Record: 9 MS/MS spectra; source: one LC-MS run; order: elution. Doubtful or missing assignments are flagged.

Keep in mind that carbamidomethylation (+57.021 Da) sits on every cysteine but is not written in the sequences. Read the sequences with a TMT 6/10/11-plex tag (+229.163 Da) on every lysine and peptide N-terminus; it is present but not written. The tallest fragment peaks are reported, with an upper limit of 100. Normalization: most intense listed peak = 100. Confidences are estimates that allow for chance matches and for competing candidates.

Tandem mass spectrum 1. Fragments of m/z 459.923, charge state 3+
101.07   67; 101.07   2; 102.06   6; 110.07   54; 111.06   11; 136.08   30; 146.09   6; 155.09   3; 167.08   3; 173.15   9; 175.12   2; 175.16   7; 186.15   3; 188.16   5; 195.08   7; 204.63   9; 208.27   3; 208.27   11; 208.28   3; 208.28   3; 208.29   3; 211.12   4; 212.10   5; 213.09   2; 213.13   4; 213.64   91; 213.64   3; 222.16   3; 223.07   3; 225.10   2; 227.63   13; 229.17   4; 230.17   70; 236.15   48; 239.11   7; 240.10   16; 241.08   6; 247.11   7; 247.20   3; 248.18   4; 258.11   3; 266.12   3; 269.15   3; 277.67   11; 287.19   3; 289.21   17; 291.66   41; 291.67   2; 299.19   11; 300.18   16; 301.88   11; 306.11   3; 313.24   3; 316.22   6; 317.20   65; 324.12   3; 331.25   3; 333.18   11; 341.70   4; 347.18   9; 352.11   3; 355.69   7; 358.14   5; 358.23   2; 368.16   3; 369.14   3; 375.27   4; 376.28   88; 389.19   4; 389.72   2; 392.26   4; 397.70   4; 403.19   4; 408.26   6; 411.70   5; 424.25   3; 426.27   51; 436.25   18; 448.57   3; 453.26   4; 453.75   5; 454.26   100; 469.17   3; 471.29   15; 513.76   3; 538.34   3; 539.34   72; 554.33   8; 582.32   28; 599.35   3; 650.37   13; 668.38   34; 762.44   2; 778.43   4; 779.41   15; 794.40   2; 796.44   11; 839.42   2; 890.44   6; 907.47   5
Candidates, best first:
1. SHQQEYK	99%
PTMs: only the fixed ones
Matched intensity: 65%
Bond coverage: 6 of 6
Protein match: Myopalladin (Mypn, Q5DTJ9)
Organism: Mus musculus
Annotated peaks:
m/z 101.07: imm Q
m/z 102.06: imm E
m/z 110.07: imm H
m/z 136.08: imm Y
m/z 227.63: b2++
m/z 230.17: intact tag
m/z 240.10: QE-H2O internal
m/z 258.11: QE internal
m/z 266.12: HQ internal
m/z 289.21: a1
m/z 291.66: b3++
m/z 317.20: b1
m/z 347.18: b4-NH3++
m/z 355.69: b4++
m/z 376.28: y1
m/z 389.72: y4-H2O++
m/z 411.70: b5-NH3++
m/z 426.27: a2
m/z 436.25: b2-H2O
m/z 453.75: y5-H2O++
m/z 454.26: b2
m/z 539.34: y2
m/z 554.33: a3
m/z 582.32: b3
m/z 650.37: y3-H2O
m/z 668.38: y3
m/z 778.43: y4-H2O
m/z 779.41: y4-NH3
m/z 796.44: y4
m/z 839.42: b5
m/z 907.47: y5-NH3

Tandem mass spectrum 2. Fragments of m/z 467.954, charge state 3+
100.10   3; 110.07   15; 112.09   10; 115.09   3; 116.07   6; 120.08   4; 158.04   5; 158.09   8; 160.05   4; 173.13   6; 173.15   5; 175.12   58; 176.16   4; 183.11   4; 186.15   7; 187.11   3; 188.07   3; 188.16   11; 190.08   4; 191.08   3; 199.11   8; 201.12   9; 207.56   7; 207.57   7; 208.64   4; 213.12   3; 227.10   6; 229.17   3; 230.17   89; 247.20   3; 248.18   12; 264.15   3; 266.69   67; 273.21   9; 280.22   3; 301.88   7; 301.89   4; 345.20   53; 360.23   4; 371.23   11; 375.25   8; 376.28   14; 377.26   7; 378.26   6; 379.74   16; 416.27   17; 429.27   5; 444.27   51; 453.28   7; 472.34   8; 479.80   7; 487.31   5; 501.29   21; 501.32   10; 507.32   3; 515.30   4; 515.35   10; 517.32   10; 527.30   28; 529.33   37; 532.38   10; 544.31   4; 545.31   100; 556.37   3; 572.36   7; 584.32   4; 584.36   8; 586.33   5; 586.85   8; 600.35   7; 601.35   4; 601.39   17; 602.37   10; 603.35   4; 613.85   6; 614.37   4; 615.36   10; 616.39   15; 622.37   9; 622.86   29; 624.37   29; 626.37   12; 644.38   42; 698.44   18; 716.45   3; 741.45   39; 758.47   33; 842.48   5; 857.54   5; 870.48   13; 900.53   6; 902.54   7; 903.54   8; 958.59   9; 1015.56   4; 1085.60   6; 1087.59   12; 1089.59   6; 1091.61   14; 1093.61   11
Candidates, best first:
1. DVTVPEKR	99%
PTMs: only the fixed ones
Matched intensity: 59%
Bond coverage: 6 of 7
Protein match: Titin (Ttn, A2ASS6)
Organism: Mus musculus
Annotated peaks:
m/z 112.09: imm R-NH3
m/z 158.09: y1-NH3
m/z 173.13: VT-CO internal
m/z 175.12: y1
m/z 183.11: VT-H2O internal
m/z 199.11: PE-CO internal
m/z 201.12: VT internal
m/z 227.10: PE internal
m/z 230.17: intact tag
m/z 266.69: y2++
m/z 345.20: b1
m/z 371.23: y4-NH3++
m/z 379.74: y4++
m/z 416.27: a2
m/z 429.27: y5++
m/z 444.27: b2
m/z 479.80: y6++
m/z 487.31: EK internal
m/z 515.35: y2-NH3
m/z 517.32: a3
m/z 527.30: b3-H2O
m/z 529.33: y7++
m/z 532.38: y2
m/z 545.31: b3
m/z 584.36: PEK internal
m/z 614.37: b7++
m/z 616.39: a4
m/z 626.37: b4-H2O
m/z 644.38: b4
m/z 758.47: y4
m/z 842.48: a6
m/z 857.54: y5
m/z 870.48: b6
m/z 958.59: y6

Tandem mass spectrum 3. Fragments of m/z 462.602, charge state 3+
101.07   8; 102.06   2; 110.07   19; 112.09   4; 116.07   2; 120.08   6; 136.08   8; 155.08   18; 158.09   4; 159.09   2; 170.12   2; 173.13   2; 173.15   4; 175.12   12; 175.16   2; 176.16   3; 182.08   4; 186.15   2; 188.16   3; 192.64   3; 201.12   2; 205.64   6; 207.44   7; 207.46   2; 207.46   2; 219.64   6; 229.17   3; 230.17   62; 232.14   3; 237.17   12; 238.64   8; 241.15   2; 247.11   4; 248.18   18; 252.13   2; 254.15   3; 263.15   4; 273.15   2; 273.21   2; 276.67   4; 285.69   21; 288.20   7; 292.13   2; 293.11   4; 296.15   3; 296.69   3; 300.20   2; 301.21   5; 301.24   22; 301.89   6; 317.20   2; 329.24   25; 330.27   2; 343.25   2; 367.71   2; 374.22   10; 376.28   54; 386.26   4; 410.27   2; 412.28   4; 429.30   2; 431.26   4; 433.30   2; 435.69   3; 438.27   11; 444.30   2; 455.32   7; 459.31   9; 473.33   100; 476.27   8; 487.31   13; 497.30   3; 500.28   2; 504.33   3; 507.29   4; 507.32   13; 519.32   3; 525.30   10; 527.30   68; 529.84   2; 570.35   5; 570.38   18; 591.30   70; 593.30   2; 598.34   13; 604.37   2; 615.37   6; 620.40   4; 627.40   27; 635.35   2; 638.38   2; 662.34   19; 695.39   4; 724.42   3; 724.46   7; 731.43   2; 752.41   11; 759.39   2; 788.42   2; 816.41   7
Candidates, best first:
1. VM(+15.99)DAPGPPK	99%
PTMs: oxidation on M2
Matched intensity: 63%
Bond coverage: 8 of 8
Protein match: Titin (Ttn, A2ASS6)
Organism: Mus musculus
Annotated peaks:
m/z 155.08: PG internal
m/z 230.17: intact tag
m/z 237.17: y2++
m/z 252.13: PGP internal
m/z 285.69: y3++
m/z 301.24: a1
m/z 329.24: b1
m/z 376.28: y1
m/z 412.28: b2-CH4SO
m/z 455.32: y2-H2O
m/z 473.33: y2
m/z 476.27: b2
m/z 527.30: b3-CH4SO
m/z 570.38: y3
m/z 591.30: b3
m/z 598.34: b4-CH4SO
m/z 627.40: y4
m/z 662.34: b4
m/z 695.39: b5-CH4SO
m/z 724.46: y5
m/z 752.41: b6-CH4SO
m/z 759.39: b5
m/z 788.42: a6
m/z 816.41: b6

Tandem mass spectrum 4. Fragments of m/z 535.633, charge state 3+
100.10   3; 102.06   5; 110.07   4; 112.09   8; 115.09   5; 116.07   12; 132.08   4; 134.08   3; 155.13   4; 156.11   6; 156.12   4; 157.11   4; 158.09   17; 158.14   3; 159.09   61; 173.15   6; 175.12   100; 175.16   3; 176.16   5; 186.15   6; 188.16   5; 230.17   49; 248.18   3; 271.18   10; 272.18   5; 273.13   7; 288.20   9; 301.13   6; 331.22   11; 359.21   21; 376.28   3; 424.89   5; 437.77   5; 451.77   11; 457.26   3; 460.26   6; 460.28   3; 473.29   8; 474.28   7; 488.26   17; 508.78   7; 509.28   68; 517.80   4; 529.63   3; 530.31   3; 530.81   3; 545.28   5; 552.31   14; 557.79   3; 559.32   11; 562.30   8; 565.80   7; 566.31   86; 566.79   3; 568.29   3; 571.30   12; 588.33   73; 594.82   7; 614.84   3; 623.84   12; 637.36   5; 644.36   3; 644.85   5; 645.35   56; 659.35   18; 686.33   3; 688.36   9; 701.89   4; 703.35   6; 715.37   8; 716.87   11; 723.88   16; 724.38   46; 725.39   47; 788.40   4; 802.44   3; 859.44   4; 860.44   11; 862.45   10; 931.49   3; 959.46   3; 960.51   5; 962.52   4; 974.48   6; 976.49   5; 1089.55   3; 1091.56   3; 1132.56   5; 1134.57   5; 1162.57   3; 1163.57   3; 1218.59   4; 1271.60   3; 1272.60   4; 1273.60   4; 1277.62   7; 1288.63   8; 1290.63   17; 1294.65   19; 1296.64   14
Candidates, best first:
1. EEGKDNWIR	99%
PTMs: only the fixed ones
Matched intensity: 57%
Bond coverage: 8 of 8
Protein match: Titin (Ttn, A2ASS6)
Organism: Mus musculus
Annotated peaks:
m/z 102.06: imm E
m/z 112.09: imm R-NH3
m/z 157.11: y1-H2O
m/z 158.09: y1-NH3
m/z 159.09: imm W
m/z 175.12: y1
m/z 230.17: intact tag
m/z 271.18: y2-NH3
m/z 273.13: NW-CO internal
m/z 288.20: y2
m/z 301.13: NW internal
m/z 331.22: a1
m/z 359.21: b1
m/z 451.77: b4++
m/z 457.26: y3-NH3
m/z 460.26: a2
m/z 473.29: KD internal
m/z 474.28: y3
m/z 488.26: b2
m/z 509.28: b5++
m/z 529.63: p-H2O+++
m/z 530.31: GKD internal
m/z 530.81: y6++
m/z 545.28: b3
m/z 557.79: b6-NH3++
m/z 559.32: y7++
m/z 566.31: b6++
m/z 571.30: y4-NH3
m/z 588.33: y4
m/z 614.84: y8-H2O++
m/z 623.84: y8++
m/z 644.36: GKDN internal
m/z 659.35: b7++
m/z 686.33: y5-NH3
m/z 703.35: y5

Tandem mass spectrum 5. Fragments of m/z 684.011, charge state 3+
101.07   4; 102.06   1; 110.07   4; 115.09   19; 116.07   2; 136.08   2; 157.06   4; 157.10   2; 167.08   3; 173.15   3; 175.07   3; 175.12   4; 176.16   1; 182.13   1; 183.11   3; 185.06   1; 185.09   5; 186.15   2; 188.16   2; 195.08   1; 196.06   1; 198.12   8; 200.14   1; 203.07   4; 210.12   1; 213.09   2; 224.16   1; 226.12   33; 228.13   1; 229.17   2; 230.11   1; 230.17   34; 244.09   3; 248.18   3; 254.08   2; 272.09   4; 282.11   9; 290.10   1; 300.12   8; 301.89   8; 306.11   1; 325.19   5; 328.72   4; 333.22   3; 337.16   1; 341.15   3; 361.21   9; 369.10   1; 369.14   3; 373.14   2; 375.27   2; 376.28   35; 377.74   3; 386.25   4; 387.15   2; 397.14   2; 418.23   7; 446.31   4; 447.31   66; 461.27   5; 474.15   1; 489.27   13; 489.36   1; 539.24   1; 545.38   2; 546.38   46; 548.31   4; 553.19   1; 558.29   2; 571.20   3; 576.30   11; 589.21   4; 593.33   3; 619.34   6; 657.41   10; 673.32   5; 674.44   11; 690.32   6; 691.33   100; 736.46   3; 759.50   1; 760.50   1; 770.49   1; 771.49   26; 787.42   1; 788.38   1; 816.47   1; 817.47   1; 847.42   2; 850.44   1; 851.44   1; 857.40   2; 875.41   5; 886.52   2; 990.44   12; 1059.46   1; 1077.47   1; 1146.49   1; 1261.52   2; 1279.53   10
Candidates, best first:
1. MGASDPSDSSDPQVAK	99%
PTMs: only the fixed ones
Matched intensity: 81%
Bond coverage: 15 of 15
Protein match: Titin (Ttn, A2ASS6)
Organism: Mus musculus
Annotated peaks:
m/z 101.07: imm Q
m/z 157.06: SS-H2O internal
m/z 157.10: PS-CO internal
m/z 167.08: PS-H2O internal
m/z 175.07: SS internal
m/z 185.06: SD-H2O internal
m/z 185.09: PS internal
m/z 198.12: PQ-CO internal
m/z 200.14: QV-CO internal
m/z 203.07: SD internal
m/z 213.09: DP internal
m/z 224.16: y2++
m/z 226.12: PQ internal
m/z 228.13: QV internal
m/z 230.17: intact tag
m/z 272.09: SDS-H2O internal
m/z 282.11: SDP-H2O internal
m/z 290.10: SDS internal
m/z 300.12: SDP internal
m/z 325.19: PQV internal
m/z 333.22: a1
m/z 341.15: DPQ internal
m/z 361.21: b1
m/z 376.28: y1
m/z 377.74: y5-NH3++
m/z 386.25: y5++
m/z 387.15: SDPS internal
m/z 418.23: b2
m/z 447.31: y2
m/z 461.27: a3
m/z 489.27: b3
m/z 546.38: y3
m/z 548.31: a4
m/z 558.29: b4-H2O
m/z 576.30: b4
m/z 589.21: PSDSSD internal
m/z 657.41: y4-NH3
m/z 673.32: b5-H2O
m/z 674.44: y4
m/z 691.33: b5
m/z 771.49: y5
m/z 788.38: b6
m/z 847.42: a7
m/z 857.40: b7-H2O
m/z 875.41: b7
m/z 886.52: y6
m/z 990.44: b8
m/z 1059.46: b9-H2O
m/z 1077.47: b9
m/z 1146.49: b10-H2O
m/z 1261.52: b11-H2O
m/z 1279.53: b11

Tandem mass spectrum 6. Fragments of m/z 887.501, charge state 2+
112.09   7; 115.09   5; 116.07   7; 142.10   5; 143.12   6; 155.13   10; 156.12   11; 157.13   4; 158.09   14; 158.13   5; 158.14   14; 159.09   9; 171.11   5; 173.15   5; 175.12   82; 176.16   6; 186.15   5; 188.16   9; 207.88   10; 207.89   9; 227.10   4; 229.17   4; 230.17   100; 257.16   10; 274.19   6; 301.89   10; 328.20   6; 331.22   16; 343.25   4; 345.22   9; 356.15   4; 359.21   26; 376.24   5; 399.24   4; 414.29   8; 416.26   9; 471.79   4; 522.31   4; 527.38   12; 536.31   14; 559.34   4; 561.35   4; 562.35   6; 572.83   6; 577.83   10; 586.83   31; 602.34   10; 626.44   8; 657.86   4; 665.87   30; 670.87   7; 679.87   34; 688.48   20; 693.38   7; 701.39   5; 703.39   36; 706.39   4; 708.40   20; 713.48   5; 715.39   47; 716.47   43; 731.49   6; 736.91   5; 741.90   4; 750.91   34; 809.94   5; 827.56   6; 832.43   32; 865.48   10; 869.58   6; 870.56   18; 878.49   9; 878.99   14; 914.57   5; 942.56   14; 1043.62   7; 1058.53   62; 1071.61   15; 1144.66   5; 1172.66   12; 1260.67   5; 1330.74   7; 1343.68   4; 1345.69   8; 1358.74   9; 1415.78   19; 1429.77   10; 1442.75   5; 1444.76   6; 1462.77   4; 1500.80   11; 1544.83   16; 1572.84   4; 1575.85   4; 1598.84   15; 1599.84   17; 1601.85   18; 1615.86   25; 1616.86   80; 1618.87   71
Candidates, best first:
1. EKPEETWAAVR	99%
PTMs: only the fixed ones
Matched intensity: 60%
Bond coverage: 9 of 10
Protein match: Catenin alpha-3 (Ctnna3, Q65CL1)
Organism: Mus musculus
Annotated peaks:
m/z 112.09: imm R-NH3
m/z 143.12: AV-CO internal
m/z 158.09: y1-NH3
m/z 159.09: imm W
m/z 171.11: AV internal
m/z 175.12: y1
m/z 227.10: PE internal
m/z 230.17: intact tag
m/z 257.16: y2-NH3
m/z 274.19: y2
m/z 328.20: y3-NH3
m/z 331.22: a1
m/z 345.22: y3
m/z 356.15: PEE internal
m/z 359.21: b1
m/z 399.24: y4-NH3
m/z 416.26: y4
m/z 536.31: b5++
m/z 577.83: b6-H2O++
m/z 586.83: b6++
m/z 602.34: y5
m/z 670.87: b7-H2O++
m/z 679.87: b7++
m/z 688.48: a2
m/z 703.39: y6
m/z 706.39: b8-H2O++
m/z 708.40: y10++
m/z 715.39: b8++
m/z 716.47: b2
m/z 741.90: b9-H2O++
m/z 750.91: b9++
m/z 832.43: y7
m/z 878.49: p-H2O++
m/z 878.99: p-NH3++
m/z 914.57: a4
m/z 942.56: b4
m/z 1043.62: a5
m/z 1058.53: y9
m/z 1071.61: b5
m/z 1144.66: a6
m/z 1172.66: b6
m/z 1330.74: a7
m/z 1358.74: b7
m/z 1415.78: y10
m/z 1429.77: b8
m/z 1500.80: b9

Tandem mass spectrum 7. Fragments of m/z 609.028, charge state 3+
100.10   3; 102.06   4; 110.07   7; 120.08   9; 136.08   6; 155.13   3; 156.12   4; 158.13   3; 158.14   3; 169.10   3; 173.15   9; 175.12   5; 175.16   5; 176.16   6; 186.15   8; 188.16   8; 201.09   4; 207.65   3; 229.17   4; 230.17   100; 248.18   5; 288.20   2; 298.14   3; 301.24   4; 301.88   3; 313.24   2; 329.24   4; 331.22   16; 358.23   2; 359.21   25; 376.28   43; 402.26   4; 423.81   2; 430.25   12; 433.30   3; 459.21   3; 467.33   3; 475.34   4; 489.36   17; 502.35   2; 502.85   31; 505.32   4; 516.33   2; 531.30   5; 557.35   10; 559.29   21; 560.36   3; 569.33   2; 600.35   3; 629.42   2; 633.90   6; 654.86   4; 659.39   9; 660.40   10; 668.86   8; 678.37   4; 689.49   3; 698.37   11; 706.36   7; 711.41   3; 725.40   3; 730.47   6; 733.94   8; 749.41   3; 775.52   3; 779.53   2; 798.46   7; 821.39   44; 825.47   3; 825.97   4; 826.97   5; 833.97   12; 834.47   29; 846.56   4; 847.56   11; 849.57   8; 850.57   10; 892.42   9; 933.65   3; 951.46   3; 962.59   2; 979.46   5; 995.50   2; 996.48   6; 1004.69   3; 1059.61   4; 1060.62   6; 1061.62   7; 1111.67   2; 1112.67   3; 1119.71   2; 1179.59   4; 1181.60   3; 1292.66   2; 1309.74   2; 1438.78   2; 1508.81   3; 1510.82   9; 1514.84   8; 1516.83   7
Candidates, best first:
1. EAEFDASKIK	99%
PTMs: only the fixed ones
Matched intensity: 53%
Bond coverage: 9 of 9
Protein match: Myosin light chain 3 (Myl3, P09542)
Organism: Mus musculus
Annotated peaks:
m/z 102.06: imm E
m/z 120.08: imm F
m/z 230.17: intact tag
m/z 331.22: a1
m/z 359.21: b1
m/z 376.28: y1
m/z 402.26: a2
m/z 423.81: y3++
m/z 430.25: b2
m/z 467.33: y4++
m/z 489.36: y2
m/z 502.85: y5++
m/z 516.33: ASK internal
m/z 531.30: a3
m/z 559.29: b3
m/z 560.36: y6++
m/z 629.42: ASKI internal
m/z 633.90: y7++
m/z 668.86: b8++
m/z 678.37: a4
m/z 706.36: b4
m/z 725.40: b9++
m/z 733.94: y9++
m/z 821.39: b5
m/z 892.42: b6
m/z 933.65: y4
m/z 951.46: a7
m/z 979.46: b7
m/z 1004.69: y5
m/z 1119.71: y6

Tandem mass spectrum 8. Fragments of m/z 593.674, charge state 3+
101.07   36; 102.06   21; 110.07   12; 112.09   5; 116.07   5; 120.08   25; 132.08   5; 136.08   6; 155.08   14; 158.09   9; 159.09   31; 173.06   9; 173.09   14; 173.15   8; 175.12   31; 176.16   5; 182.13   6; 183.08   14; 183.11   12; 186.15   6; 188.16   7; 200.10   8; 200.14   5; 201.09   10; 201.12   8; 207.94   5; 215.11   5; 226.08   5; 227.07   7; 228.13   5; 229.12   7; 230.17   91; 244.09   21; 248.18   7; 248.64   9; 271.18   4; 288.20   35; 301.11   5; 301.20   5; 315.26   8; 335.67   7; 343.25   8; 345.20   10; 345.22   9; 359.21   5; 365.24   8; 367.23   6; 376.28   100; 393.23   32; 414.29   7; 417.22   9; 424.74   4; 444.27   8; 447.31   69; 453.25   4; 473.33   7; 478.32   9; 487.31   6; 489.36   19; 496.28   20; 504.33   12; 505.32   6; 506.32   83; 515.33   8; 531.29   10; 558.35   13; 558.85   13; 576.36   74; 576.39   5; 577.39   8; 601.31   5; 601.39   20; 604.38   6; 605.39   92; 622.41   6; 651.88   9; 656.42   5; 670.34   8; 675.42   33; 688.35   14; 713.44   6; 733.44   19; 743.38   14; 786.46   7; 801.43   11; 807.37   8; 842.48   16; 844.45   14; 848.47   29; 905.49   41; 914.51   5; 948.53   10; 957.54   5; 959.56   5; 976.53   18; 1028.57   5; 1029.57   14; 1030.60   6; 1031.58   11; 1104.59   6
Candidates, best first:
1. YLVQDGAQVEAK	99%
PTMs: only the fixed ones
Matched intensity: 59%
Bond coverage: 11 of 11
Protein match: Ankyrin-3 (Ank3, G5E8K5)
Organism: Mus musculus
Annotated peaks:
m/z 101.07: imm Q
m/z 102.06: imm E
m/z 136.08: imm Y
m/z 173.06: DG internal
m/z 173.09: EA-CO internal
m/z 183.08: EA-H2O internal
m/z 200.10: AQ internal
m/z 200.14: VQ-CO internal
m/z 201.09: EA internal
m/z 201.12: VE-CO internal
m/z 228.13: VQ internal
m/z 229.12: VE internal
m/z 230.17: intact tag
m/z 244.09: QD internal
m/z 301.11: QDG internal
m/z 365.24: a1
m/z 376.28: y1
m/z 393.23: b1
m/z 447.31: y2
m/z 478.32: a2
m/z 506.32: b2
m/z 558.35: y3-H2O
m/z 576.36: y3
m/z 577.39: a3
m/z 605.39: b3
m/z 675.42: y4
m/z 733.44: b4
m/z 786.46: y5-NH3
m/z 848.47: b5
m/z 905.49: b6
m/z 914.51: y7-NH3
m/z 948.53: a7
m/z 976.53: b7
m/z 1104.59: b8

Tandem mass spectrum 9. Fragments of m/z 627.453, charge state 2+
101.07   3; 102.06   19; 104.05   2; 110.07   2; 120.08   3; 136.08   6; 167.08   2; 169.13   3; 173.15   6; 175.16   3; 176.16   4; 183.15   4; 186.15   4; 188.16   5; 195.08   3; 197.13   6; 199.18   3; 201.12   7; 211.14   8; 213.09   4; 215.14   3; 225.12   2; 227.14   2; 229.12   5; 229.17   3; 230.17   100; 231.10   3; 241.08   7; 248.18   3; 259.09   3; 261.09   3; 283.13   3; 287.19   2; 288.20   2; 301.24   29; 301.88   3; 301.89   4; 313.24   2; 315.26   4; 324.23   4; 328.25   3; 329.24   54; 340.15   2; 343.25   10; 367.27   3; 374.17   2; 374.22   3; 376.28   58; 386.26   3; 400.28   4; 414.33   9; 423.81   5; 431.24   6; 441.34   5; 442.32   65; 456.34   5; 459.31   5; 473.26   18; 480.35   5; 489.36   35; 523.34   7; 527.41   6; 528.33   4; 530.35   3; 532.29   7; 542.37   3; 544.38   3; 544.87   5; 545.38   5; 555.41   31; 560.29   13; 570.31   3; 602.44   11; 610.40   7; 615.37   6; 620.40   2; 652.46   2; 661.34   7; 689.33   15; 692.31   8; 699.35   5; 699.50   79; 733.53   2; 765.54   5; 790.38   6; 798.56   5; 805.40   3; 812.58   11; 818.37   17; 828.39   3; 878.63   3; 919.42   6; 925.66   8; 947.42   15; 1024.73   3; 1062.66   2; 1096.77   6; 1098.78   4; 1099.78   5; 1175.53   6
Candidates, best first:
1. VIIPLLK	30%
2. VILPILK	30%
3. VILPLLK	30%
I/L variants: identical fragment masses.
Annotated peaks under the best match:
m/z 183.15: IP-CO internal
m/z 211.14: IP internal
m/z 230.17: intact tag
m/z 301.24: a1
m/z 324.23: IIP internal
m/z 329.24: b1
m/z 376.28: y1
m/z 414.33: a2
m/z 442.32: b2
m/z 489.36: y2
m/z 527.41: a3
m/z 555.41: b3
m/z 602.44: y3
m/z 652.46: b4
m/z 699.50: y4
m/z 765.54: b5
m/z 812.58: y5
m/z 878.63: b6
m/z 925.66: y6

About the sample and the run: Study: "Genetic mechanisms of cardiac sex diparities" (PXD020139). Sample species: Mus musculus. Recorded for this sample: material: heart; mixed conditions: sexes and strains or genotypes in one TMT set; fraction: 3. Protein cleavage by trypsin. Fragmentation: HCD; instrument: Q Exactive HF.